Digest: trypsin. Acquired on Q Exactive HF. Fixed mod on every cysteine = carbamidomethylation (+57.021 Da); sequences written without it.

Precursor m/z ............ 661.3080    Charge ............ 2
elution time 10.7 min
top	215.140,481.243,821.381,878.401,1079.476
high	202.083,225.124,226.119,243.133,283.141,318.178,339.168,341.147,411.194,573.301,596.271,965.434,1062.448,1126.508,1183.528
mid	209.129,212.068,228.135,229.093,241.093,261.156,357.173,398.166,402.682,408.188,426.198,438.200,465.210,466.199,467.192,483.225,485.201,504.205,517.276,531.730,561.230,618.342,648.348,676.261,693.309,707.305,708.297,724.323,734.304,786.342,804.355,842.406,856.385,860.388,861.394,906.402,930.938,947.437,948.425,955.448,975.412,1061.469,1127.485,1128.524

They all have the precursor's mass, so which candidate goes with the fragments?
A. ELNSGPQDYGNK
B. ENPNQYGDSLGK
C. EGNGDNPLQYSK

Select A (ELNSGPQDYGNK).

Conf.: near certain
Fragment annotation: y2 +NK (261.156); y3 +G (318.178); y4 +Y (481.243); y5 +D (596.271); y6 +Q (724.323); y7 +P (821.381); y7 2+ (411.194); y8 +G (878.401); y9 +S (965.434); y9 2+ (483.225); y10 +N (1079.476); b2 +EL (243.133); b3 +N (357.173); b10 (1061.469); y6-NH3 (707.305); y7-NH3 (804.355); y7-NH3 2+ (402.682); y8-H2O (860.388); y9-H2O (947.437); y10-NH3 (1062.448); y10-NH3 2+ (531.730); b2-H2O (225.124); b3-H2O (339.168); b4-H2O (426.198); a2 (215.140); internal-NS (202.083); internal-PQ (226.119); internal-LN (228.135); internal-GPQ (283.141); internal-PQD (341.147); internal-GPQD (398.166); internal-PQDYG (561.230); y8-H2O M+1 (861.394)